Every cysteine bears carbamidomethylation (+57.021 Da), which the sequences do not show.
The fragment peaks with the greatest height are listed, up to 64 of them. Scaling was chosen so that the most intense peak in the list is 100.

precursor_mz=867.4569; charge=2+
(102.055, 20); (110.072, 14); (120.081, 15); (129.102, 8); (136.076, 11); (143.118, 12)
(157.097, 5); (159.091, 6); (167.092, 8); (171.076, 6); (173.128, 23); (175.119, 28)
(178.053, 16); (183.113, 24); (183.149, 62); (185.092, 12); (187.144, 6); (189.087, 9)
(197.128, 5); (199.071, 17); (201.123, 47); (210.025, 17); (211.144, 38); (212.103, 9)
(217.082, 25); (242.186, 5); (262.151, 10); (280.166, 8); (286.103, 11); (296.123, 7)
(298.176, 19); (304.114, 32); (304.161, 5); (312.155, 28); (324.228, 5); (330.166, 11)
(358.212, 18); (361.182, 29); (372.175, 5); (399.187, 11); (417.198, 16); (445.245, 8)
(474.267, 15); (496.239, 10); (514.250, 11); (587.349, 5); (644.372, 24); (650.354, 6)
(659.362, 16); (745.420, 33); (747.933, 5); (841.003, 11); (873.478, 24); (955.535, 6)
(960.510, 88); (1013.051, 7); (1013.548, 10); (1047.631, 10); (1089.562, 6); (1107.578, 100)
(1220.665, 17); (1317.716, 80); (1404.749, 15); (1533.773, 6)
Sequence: LSESPIFSQTGLLGER
How sure: 0.99
Other contenders: nothing close
Modified residues: none
Theoretical neutral mass: 1732.8996 Da
Explained intensity: 83%
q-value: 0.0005
Order taken from the database: L1-S2
Ions assigned: 1107.578 is y10, 960.510 is y9, 1317.716 is y12, 183.149 is int. PI-CO, 201.123 is b2, 211.144 is int. PI, 745.420 is y7, 304.114 is int. SES, 361.182 is y3, 312.155 is b3-H2O, 175.119 is y1, 217.082 is int. SE, 873.478 is y8, 183.113 is b2-H2O, 644.372 is y6, 173.128 is a2, 102.055 is immonium E, 298.176 is int. SPI, 358.212 is int. PIF, 1220.665 is y11, 199.071 is int. SE-H2O, 659.362 is y12²⁺, 417.198 is b4, 120.081 is immonium F, 474.267 is y4, 1404.749 is y13, 185.092 is int. SP, 399.187 is b4-H2O, 286.103 is int. SES-H2O, 330.166 is b3, 514.250 is b5, 496.239 is b5-H2O, 189.087 is int. SE-CO, 280.166 is int. SPI-H2O, 445.245 is int. SPIF, 650.354 is y12-H2O²⁺, 1089.562 is y10-H2O, 304.161 is y2, 587.349 is y5, 157.097 is int. SP-CO

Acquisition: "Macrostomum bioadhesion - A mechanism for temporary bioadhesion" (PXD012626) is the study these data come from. The sample is from Macrostomum lignano. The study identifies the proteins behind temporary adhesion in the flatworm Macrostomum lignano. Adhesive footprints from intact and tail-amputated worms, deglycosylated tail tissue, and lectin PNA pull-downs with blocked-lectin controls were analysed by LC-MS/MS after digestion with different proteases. Proteins were subjected to digestion with trypsin. MS/MS on Q Exactive, fragmentation by HCD.